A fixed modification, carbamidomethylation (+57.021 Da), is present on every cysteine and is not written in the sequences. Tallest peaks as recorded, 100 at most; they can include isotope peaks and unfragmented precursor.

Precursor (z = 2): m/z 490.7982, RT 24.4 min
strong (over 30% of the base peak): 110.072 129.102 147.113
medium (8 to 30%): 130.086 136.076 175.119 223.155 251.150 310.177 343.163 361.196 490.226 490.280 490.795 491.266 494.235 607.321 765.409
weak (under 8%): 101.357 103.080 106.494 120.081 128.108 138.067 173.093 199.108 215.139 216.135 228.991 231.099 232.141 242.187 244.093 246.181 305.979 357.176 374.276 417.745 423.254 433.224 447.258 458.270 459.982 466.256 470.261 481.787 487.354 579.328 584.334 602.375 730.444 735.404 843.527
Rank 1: HLQDIKVK
Confidence in the match: firm, 99%
Competing matches: none
Modified residues: none
Monoisotopic mass: 979.5815 Da
Mass error: +0.4 ppm
Share of listed intensity explained: 66%
Cleavages seen: 6 of 7
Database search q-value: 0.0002
Protein match: Nucleosome assembly protein 1-like 4 (NAP1L4, Q99733)
Protein positions: 187-194
Protein's organism: Homo sapiens
Order taken from the database: Q3-D4
Ions assigned: 147.113 = y1, 246.181 = y2, 374.276 = y3, 487.354 = y4, 730.444 = y6, 843.527 = y7, 251.150 = b2, 494.235 = b4, 607.321 = b5, 735.404 = b6, 417.745 = b7²⁺, 129.102 = y1-H2O, 130.086 = y1-NH3, 361.196 = b3-H2O, 223.155 = a2, 579.328 = a5, 481.787 = parent-H2O²⁺, 490.795 = parent²⁺, 242.187 = internal IK, 244.093 = internal QD, 357.176 = internal LQD, 470.261 = internal LQDI, 110.072 = immonium H

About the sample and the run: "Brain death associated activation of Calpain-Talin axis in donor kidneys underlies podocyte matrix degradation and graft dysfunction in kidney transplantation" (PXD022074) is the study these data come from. Source organism: Homo sapiens. Recorded for this sample: run type: fraction series; material: kidney cortex biopsy, pooled; fraction: gel slice 13. Digestion was done with trypsin. The mass spectrometer used for acquisition was Q Exactive HF.